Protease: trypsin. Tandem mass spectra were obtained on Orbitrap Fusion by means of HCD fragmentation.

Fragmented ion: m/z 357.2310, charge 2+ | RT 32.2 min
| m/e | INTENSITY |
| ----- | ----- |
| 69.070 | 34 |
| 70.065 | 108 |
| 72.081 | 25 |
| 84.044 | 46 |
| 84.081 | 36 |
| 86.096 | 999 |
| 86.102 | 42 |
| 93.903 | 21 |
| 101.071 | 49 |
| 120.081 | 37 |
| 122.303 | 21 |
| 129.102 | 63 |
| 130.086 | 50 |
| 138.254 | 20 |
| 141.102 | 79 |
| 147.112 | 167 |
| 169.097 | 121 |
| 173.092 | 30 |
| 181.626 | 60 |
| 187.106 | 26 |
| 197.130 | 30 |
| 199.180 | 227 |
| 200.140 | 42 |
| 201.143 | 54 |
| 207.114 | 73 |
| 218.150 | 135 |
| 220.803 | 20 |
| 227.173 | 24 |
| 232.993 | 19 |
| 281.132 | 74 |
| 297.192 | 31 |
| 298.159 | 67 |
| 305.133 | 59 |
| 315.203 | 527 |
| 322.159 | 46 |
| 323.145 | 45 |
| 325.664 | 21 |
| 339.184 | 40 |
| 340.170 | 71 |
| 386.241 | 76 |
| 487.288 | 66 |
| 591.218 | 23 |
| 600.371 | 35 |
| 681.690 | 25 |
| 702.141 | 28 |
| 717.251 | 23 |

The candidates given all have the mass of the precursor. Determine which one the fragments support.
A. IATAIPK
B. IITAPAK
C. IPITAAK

B, peptide IITAPAK.

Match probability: 0.99
Assigned peaks: imm(P) = 70.07, imm(K-NH3) = 84.08, imm(L/I) = 86.10, y(1)-H2O = 129.10, y(1)-NH3 = 130.09, int AP-CO = 141.10, y(1) = 147.11, int AP = 169.10, int TA = 173.09, a(2) = 199.18, y(2)-H2O = 200.14, y(2) = 218.15, b(2) = 227.17, y(3)-H2O = 297.19, y(3) = 315.20, y(4) = 386.24, y(5) = 487.29, y(6) = 600.37